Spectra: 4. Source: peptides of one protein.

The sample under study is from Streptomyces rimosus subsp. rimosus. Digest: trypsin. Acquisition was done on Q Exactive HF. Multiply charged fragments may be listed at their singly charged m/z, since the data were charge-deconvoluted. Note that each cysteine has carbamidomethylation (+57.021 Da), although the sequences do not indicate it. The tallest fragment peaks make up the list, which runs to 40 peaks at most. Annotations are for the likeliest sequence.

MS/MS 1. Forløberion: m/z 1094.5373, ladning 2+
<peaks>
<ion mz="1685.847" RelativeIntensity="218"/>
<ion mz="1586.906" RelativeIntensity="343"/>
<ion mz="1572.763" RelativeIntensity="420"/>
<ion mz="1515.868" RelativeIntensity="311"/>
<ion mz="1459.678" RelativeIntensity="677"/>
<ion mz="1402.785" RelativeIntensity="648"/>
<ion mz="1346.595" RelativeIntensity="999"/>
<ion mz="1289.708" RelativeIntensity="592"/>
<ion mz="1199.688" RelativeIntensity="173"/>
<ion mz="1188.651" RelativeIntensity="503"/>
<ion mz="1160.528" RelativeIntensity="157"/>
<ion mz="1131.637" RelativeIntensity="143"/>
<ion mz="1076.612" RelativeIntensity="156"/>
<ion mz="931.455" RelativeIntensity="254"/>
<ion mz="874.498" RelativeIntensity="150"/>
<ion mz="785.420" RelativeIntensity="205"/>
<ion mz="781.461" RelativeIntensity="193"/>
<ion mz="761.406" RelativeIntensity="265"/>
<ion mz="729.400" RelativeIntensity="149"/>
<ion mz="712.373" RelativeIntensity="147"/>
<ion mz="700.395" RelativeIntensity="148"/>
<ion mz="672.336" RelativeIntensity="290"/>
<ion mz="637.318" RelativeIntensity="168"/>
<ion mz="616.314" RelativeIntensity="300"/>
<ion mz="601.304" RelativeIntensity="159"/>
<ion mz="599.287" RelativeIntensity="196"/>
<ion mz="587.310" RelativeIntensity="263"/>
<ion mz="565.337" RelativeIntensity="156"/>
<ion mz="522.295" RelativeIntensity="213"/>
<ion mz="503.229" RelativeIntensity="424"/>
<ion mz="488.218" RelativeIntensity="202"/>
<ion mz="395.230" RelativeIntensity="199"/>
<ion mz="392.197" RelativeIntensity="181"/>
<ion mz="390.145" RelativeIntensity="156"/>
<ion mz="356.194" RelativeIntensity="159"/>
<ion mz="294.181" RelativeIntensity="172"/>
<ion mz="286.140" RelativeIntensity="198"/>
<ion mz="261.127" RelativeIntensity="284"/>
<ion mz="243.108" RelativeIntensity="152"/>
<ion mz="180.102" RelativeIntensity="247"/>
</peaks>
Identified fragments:
y(2)	294.181
y(4)	522.295
y(5)	637.318
y(7)	931.455
y(9)	1160.528
y(11)	1346.595
y(12)	1459.678
y(13)	1572.763
y(14)	1685.847
b(2)	261.127
b(4)	503.229
b(5)	616.314
b(6)	729.400
b(5)-NH3	599.287
b(6)-NH3	712.373
internal NQ	243.108
internal NQL	356.194
internal M[Oxidation]NQ	390.145
Potential peptides: {"IM[Oxidation]NQLLLGENDFFDDIFK": "99%"}

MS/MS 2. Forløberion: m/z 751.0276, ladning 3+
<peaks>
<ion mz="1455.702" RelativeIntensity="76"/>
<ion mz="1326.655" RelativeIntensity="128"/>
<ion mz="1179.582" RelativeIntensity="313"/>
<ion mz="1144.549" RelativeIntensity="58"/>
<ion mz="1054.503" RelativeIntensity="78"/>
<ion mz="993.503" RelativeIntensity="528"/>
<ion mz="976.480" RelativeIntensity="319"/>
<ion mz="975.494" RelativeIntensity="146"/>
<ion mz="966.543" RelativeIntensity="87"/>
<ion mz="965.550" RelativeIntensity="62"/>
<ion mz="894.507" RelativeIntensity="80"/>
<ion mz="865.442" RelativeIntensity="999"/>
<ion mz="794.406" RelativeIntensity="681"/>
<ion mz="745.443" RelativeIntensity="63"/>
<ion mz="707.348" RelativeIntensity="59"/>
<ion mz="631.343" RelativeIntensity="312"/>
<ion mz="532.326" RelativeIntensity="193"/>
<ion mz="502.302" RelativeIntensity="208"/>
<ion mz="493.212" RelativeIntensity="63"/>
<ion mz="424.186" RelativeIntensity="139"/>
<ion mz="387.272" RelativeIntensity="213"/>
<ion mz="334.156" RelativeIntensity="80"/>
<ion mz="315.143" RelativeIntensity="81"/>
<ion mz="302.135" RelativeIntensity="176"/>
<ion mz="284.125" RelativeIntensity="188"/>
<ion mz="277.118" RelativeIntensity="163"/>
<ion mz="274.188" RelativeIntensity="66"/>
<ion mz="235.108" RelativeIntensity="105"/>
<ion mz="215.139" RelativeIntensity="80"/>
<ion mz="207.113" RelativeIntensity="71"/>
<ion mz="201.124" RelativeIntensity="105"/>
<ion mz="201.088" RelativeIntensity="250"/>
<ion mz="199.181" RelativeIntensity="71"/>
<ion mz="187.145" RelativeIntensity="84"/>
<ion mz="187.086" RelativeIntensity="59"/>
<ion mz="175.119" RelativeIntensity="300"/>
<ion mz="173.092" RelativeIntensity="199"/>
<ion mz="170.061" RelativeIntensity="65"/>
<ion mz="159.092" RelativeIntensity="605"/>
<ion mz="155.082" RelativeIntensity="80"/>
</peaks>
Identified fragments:
y(1)	175.119
y(2)	274.188
y(3)	387.272
y(4)	502.302
y(5)	631.343
y(6)	794.406
y(7)	865.442
y(8)	993.503
y(9)	1179.582
y(10)	1326.655
y(11)	1455.702
b(2)	201.088
b(3)	302.135
y(8)-NH3	976.480
b(3)-H2O	284.125
a(2)	173.092
internal TL-CO	187.145
internal LS	201.124
internal SF-CO	207.113
internal TL	215.139
internal SF	235.108
internal FE	277.118
internal FW	334.156
internal FFE	424.186
imm(W)	159.092
Potential peptides: {"AETLSFFEFWQAYEDIVR": "99%"}

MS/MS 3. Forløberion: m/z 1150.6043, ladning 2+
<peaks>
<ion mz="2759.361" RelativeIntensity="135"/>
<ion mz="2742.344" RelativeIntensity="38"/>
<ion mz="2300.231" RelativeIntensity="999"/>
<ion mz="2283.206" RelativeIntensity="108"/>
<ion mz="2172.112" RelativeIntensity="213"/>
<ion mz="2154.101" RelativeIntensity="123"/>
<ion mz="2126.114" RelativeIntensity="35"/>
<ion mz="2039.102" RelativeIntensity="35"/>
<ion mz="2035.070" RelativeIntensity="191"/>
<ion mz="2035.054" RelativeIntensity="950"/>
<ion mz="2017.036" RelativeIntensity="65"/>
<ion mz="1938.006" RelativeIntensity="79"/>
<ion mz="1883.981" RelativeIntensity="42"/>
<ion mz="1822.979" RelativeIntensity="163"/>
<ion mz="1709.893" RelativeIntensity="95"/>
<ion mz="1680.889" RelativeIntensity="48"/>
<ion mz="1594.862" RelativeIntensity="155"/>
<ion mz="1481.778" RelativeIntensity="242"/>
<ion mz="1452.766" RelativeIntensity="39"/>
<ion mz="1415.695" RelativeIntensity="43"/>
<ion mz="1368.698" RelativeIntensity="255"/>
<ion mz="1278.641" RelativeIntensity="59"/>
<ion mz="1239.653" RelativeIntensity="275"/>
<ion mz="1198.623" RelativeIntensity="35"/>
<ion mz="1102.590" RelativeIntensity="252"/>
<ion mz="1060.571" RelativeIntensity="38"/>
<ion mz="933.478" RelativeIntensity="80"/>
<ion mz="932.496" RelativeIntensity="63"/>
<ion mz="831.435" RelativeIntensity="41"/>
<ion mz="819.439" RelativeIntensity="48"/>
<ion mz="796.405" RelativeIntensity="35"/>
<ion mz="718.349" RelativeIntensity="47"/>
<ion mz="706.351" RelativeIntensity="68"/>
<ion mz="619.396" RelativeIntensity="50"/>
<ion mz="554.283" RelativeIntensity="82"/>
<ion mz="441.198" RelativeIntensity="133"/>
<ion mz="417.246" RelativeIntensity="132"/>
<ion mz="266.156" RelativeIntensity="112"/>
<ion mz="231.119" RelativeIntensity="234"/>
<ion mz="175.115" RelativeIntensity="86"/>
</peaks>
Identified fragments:
y(3)	417.246
y(5)	718.349
y(6)	831.435
y(7)	932.496
y(9)	1102.590
y(10)	1239.653
y(11)	1368.698
y(12)	1481.778
y(13)	1594.862
y(14)	1709.893
y(15)	1822.979
y(16)	1938.006
y(17)	2035.054
y(18)	2172.112
b(6)	706.351
b(7)	819.439
b(10)	1198.623
b(16)	1883.981
b(18)	2126.114
y(17)-H2O	2017.036
y(18)-H2O	2154.101
b(13)-NH3	1452.766
b(16)-H2O²⁺	933.478
internal PDLD	441.198
internal PDLDI	554.283
Potential peptides: {"KHPDLDIIEHGLTLWDLER": "99%"}

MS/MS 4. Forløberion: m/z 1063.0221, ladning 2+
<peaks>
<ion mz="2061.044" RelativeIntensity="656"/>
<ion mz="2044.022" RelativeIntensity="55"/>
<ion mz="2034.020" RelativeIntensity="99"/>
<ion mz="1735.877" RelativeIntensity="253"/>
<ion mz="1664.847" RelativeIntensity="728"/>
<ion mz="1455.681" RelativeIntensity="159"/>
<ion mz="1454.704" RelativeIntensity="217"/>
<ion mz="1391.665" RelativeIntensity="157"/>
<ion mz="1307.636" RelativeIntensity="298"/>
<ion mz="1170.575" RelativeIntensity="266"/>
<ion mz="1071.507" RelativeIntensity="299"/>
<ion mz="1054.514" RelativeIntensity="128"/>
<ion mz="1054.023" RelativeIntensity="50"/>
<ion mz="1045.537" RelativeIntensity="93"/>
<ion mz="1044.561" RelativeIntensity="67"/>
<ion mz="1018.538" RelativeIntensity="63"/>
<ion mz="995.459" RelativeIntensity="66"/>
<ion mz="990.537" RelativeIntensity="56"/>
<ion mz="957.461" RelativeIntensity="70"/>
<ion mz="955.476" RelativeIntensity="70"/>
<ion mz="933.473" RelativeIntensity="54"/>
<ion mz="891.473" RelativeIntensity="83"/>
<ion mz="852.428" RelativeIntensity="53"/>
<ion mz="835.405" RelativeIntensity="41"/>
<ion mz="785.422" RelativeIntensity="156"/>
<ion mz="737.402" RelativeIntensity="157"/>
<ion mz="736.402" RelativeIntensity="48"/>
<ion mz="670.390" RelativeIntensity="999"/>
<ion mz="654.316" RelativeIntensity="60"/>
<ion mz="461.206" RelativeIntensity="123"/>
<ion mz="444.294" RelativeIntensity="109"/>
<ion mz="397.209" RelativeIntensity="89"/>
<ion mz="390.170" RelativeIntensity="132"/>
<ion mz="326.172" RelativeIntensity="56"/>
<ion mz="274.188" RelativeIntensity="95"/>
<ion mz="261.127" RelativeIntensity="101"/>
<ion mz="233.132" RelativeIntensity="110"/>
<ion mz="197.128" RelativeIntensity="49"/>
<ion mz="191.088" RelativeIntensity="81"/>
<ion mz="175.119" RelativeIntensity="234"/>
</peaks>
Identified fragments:
y(1)	175.119
y(2)	274.188
y(4)	444.294
y(6)	670.390
y(7)	785.422
y(9)	957.461
y(10)	1071.507
y(11)	1170.575
y(12)	1307.636
y(12)²⁺	654.316
y(13)	1454.704
y(15)	1664.847
y(16)	1735.877
b(2)	261.127
b(3)	390.170
b(4)	461.206
b(8)	955.476
b(2)-CH4SO	197.128
b(3)-CH4SO	326.172
b(4)-CH4SO	397.209
b(8)-CH4SO	891.473
b(9)-CH4SO	990.537
b(13)-CH4SO	1391.665
a(2)	233.132
prec-H2O²⁺	1054.023
prec-NH3²⁺	1054.514
Potential peptides: {"M[Oxidation]IEAPIFHVNGDDPEAVVR": "99%"}

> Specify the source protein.
Multifunctional 2-oxoglutarate metabolism enzyme (kgd, A0ABY3YYC2).

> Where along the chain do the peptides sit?
AETLSFFEFWQAYEDIVR (281-298), IMNQLLLGENDFFDDIFK (390-407), KHPDLDIIEHGLTLWDLER (462-480), MIEAPIFHVNGDDPEAVVR (759-777).

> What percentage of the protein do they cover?
The peptides include 74 of the 1281 residues of the protein (6%).